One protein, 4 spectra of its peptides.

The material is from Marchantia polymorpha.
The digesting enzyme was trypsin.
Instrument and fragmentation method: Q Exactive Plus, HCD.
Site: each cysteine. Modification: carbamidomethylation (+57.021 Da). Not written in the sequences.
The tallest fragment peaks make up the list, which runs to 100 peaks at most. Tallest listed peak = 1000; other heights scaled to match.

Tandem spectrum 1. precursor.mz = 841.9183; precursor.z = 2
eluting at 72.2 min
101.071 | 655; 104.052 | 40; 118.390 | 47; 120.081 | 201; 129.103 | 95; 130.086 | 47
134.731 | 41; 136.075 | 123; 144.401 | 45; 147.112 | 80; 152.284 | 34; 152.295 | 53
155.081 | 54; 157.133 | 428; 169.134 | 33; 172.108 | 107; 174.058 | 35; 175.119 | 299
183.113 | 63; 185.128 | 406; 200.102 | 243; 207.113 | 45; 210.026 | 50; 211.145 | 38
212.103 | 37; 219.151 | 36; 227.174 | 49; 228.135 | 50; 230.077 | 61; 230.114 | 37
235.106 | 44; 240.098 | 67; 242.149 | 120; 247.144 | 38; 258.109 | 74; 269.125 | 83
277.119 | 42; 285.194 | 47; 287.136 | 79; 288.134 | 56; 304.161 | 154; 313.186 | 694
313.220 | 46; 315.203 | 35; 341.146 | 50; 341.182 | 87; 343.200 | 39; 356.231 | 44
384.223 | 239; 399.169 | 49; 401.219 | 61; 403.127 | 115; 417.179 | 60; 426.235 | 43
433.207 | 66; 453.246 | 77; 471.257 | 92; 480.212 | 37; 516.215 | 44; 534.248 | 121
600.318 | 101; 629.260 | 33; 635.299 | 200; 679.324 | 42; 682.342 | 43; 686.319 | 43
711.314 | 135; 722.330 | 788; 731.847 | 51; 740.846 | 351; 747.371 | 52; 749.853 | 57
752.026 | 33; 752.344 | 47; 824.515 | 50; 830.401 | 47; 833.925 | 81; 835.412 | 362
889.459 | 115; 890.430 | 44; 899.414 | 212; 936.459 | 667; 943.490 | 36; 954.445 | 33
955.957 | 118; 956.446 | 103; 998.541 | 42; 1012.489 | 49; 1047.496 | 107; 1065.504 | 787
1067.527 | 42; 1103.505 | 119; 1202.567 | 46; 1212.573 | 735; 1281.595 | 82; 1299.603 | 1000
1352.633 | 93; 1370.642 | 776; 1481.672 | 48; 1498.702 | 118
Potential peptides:
  ALQASFETLSTTEER 0.99
Ions assigned: 175.119 = y1; 304.161 = y2; 433.207 = y3; 534.248 = y4; 635.299 = y5; 722.330 = y6; 835.412 = y7; 936.459 = y8; 1065.504 = y9; 1212.573 = y10; 1299.603 = y11; 1370.642 = y12; 1498.702 = y13; 749.853 = y13²⁺; 185.128 = b2; 313.186 = b3; 384.223 = b4; 471.257 = b5; 747.371 = b7; 287.136 = y2-NH3; 1047.496 = y9-H2O; 1281.595 = y11-H2O; 1352.633 = y12-H2O; 1481.672 = y13-NH3; 740.846 = y13-H2O²⁺; 453.246 = b5-H2O; 600.318 = b6-H2O; 830.401 = b8-H2O; 943.490 = b9-H2O; 157.133 = a2; 285.194 = a3; 356.231 = a4; 172.108 = internal-QA-CO; 200.102 = internal-QA; 207.113 = internal-SF-CO; 235.106 = internal-SF; 242.149 = internal-LQ; 277.119 = internal-FE; 101.071 = imm. Q; 120.081 = imm. F

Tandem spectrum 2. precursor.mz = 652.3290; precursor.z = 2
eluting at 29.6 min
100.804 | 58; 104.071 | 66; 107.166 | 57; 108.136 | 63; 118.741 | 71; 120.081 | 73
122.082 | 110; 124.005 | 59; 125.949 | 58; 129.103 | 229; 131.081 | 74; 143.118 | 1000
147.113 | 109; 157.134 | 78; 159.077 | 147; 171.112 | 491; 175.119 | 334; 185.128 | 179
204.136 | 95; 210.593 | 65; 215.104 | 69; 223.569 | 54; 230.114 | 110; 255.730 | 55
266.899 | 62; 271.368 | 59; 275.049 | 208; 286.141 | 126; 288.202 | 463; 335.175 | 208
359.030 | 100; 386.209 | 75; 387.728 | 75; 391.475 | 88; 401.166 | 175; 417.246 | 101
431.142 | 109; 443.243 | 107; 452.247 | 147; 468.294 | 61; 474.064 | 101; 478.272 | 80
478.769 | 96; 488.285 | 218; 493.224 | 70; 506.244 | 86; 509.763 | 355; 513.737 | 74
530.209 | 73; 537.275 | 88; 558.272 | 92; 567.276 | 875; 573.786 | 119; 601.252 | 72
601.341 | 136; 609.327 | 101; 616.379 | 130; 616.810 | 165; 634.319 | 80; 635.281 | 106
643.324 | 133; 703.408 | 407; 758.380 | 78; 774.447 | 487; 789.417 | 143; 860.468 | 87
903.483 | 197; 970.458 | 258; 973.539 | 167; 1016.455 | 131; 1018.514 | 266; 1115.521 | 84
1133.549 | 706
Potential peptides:
  AVDDEASKAELR 0.99
Ions assigned: 175.119 = y1; 288.202 = y2; 417.246 = y3; 488.285 = y4; 616.379 = y5; 703.408 = y6; 774.447 = y7; 387.728 = y7²⁺; 903.483 = y8; 452.247 = y8²⁺; 1018.514 = y9; 509.763 = y9²⁺; 1133.549 = y10; 567.276 = y10²⁺; 616.810 = y11²⁺; 171.112 = b2; 286.141 = b3; 401.166 = b4; 530.209 = b5; 601.252 = b6; 1016.455 = b10; 443.243 = y8-H2O²⁺; 1115.521 = y10-H2O; 558.272 = y10-H2O²⁺; 143.118 = a2; 643.324 = precursor-H2O²⁺; 131.081 = internal-AS-CO; 159.077 = internal-AS; 215.104 = internal-VD; 431.142 = internal-DDEA

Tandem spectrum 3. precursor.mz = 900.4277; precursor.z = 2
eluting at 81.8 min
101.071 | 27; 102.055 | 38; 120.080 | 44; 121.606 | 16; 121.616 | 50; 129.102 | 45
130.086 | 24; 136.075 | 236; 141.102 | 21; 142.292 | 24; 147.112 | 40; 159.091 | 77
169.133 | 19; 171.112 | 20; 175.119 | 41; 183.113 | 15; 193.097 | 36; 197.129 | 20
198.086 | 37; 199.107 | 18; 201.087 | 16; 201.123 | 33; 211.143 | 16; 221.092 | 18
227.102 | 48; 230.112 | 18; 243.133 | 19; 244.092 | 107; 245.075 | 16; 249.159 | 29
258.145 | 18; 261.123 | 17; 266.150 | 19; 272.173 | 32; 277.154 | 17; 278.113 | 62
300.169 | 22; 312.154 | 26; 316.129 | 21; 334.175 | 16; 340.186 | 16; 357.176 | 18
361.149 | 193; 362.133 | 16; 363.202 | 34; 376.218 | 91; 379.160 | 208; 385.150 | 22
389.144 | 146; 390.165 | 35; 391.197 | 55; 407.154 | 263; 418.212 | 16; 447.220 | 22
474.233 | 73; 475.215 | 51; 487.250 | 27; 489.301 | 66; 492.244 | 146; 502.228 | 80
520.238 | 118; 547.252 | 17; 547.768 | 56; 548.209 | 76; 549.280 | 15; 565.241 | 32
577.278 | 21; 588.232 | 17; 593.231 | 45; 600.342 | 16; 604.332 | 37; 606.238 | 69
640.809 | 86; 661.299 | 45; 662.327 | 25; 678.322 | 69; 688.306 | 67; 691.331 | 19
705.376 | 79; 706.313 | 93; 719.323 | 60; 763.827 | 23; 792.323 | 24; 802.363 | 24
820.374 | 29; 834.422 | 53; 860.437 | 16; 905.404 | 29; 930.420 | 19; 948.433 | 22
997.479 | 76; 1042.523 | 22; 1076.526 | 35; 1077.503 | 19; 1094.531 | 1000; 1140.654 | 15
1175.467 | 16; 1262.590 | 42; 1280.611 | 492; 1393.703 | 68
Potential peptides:
  EGGYIWPYETDITQK 0.99
Ions assigned: 147.112 = y1; 376.218 = y3; 489.301 = y4; 604.332 = y5; 705.376 = y6; 834.422 = y7; 997.479 = y8; 1094.531 = y9; 547.768 = y9²⁺; 1280.611 = y10; 640.809 = y10²⁺; 1393.703 = y11; 244.092 = b3; 407.154 = b4; 520.238 = b5; 706.313 = b6; 129.102 = y1-H2O; 130.086 = y1-NH3; 258.145 = y2-NH3; 1076.526 = y9-H2O; 1077.503 = y9-NH3; 1262.590 = y10-H2O; 389.144 = b4-H2O; 502.228 = b5-H2O; 688.306 = b6-H2O; 102.055 = a1; 379.160 = a4; 492.244 = a5; 678.322 = a6; 193.097 = internal-GY-CO; 221.092 = internal-GY; 230.112 = internal-TQ; 249.159 = internal-YI-CO; 261.123 = internal-PY; 272.173 = internal-IW-CO; 277.154 = internal-YI; 278.113 = internal-GGY; 300.169 = internal-IW; 334.175 = internal-GYI; 390.165 = internal-PYE; 391.197 = internal-GGYI; 606.238 = internal-PYETD; 719.323 = internal-PYETDI; 101.071 = imm. Q; 136.075 = imm. Y; 159.091 = imm. W

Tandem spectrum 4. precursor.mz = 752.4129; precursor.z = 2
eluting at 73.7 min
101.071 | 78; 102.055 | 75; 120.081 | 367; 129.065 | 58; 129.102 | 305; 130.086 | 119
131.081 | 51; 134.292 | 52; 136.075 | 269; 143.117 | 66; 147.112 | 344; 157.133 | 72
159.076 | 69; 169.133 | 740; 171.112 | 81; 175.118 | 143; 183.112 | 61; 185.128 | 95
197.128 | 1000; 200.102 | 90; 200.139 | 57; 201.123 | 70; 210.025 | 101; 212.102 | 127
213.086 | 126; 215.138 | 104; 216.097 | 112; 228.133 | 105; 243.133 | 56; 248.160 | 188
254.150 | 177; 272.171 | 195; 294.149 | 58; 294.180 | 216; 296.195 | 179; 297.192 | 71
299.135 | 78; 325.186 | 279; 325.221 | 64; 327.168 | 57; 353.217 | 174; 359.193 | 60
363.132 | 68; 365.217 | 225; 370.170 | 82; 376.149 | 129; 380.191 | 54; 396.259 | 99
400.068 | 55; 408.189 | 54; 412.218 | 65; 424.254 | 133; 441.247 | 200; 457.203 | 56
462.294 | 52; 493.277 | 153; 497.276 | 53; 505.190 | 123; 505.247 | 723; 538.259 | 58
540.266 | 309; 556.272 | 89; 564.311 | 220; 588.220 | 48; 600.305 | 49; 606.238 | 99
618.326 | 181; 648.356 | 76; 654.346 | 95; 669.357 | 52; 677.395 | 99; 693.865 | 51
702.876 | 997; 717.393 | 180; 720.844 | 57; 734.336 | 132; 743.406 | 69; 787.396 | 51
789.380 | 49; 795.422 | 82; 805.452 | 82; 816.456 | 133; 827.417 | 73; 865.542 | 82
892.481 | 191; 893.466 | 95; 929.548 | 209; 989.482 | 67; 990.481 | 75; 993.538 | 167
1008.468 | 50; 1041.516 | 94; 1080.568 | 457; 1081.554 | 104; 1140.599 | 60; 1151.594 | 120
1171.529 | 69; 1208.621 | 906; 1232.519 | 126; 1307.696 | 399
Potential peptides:
  VPVGASTSQIAQAFK 0.99
Ions assigned: 147.112 = y1; 294.180 = y2; 365.217 = y3; 493.277 = y4; 564.311 = y5; 677.395 = y6; 805.452 = y7; 892.481 = y8; 993.538 = y9; 497.276 = y9²⁺; 1080.568 = y10; 1151.594 = y11; 1208.621 = y12; 1307.696 = y13; 654.346 = y13²⁺; 702.876 = y14²⁺; 197.128 = b2; 296.195 = b3; 353.217 = b4; 424.254 = b5; 827.417 = b9; 129.102 = y1-H2O; 130.086 = y1-NH3; 693.865 = y14-H2O²⁺; 169.133 = a2; 325.221 = a4; 396.259 = a5; 743.406 = precursor-H2O²⁺; 129.065 = internal-GA; 131.081 = internal-AS-CO; 157.133 = internal-IA-CO; 159.076 = internal-AS; 185.128 = internal-IA; 200.102 = internal-AQ; 216.097 = internal-SQ; 228.133 = internal-VGA; 254.150 = internal-PVG; 325.186 = internal-PVGA; 412.218 = internal-PVGAS; 441.247 = internal-QIAQ; 101.071 = imm. Q; 120.081 = imm. F

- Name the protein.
  J domain-containing protein (AXG93_1474s1020, A0A176WD66).

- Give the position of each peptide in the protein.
  VPVGASTSQIAQAFK (83-97), AVDDEASKAELR (108-119), ALQASFETLSTTEER (120-134), EGGYIWPYETDITQK (148-162).

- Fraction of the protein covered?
  Coverage 27% (57/211 residues).